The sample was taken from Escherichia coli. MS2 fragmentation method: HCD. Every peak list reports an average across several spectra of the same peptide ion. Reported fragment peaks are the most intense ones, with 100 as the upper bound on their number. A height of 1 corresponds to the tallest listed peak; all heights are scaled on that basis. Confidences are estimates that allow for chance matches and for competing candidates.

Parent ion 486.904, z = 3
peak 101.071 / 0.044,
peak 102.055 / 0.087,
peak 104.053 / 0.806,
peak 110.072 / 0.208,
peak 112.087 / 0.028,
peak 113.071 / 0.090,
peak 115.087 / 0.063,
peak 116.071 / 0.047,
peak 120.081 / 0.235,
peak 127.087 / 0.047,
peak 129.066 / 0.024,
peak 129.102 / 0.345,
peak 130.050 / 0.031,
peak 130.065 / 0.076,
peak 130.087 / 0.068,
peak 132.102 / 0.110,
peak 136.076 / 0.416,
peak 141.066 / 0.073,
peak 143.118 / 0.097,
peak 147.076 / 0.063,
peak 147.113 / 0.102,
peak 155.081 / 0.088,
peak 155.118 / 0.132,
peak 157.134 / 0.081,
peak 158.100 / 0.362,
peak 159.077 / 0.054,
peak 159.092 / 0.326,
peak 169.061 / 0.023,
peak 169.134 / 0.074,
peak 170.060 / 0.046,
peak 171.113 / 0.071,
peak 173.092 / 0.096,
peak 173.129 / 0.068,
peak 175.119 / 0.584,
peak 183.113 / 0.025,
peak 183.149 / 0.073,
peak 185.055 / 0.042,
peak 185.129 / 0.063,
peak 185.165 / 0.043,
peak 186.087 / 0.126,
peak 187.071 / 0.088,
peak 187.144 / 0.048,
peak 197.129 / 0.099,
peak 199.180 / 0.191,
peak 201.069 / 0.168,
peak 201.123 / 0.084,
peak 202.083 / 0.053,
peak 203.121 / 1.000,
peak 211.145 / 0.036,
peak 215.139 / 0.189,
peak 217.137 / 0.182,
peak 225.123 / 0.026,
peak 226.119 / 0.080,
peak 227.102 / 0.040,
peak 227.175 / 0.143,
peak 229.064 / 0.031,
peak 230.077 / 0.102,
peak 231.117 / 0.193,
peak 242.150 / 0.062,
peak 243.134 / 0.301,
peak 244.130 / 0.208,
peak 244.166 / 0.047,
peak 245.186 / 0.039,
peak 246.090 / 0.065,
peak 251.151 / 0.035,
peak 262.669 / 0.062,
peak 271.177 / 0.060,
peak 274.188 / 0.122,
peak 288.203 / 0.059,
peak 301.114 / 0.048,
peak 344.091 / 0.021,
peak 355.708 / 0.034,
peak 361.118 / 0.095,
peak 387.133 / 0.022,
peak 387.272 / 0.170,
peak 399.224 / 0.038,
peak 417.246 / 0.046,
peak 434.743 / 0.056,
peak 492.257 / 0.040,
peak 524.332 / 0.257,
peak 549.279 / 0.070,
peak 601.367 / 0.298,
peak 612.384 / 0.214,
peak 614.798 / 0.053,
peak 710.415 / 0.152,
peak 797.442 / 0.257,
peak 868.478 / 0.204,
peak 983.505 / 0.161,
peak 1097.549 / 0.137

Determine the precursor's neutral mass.
Take the m/z, subtract 1.00728, multiply what remains by 3, and you get 1457.690 Da.

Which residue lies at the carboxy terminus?
The residue is arginine (R).

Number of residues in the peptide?
Length: 12 residues.

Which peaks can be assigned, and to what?
203.121 → a2
104.053 → imm. M
175.119 → y1
159.092 → imm. W
797.442 → y6
524.332 → y4
110.072 → imm. H
868.478 → y7
231.117 → b2
387.272 → y3
983.505 → y8
710.415 → y5
1097.549 → y9
274.188 → y2
230.077 → ND internal
361.118 → MND internal
187.071 → DA internal
141.066 → AS-H2O internal
549.279 → y9²⁺
246.090 → MN internal
262.669 → y4²⁺
434.743 → y7²⁺
159.077 → AS internal
202.083 → ND-CO internal
614.798 → y10²⁺
301.114 → NDA internal
492.257 → y8²⁺
399.224 → y6²⁺
251.151 → HL internal
355.708 → y5²⁺
112.087 → imm. R-NH3

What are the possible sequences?
MVMNDASWHLVR
Certainty: confident, 99%

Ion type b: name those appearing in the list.
b2.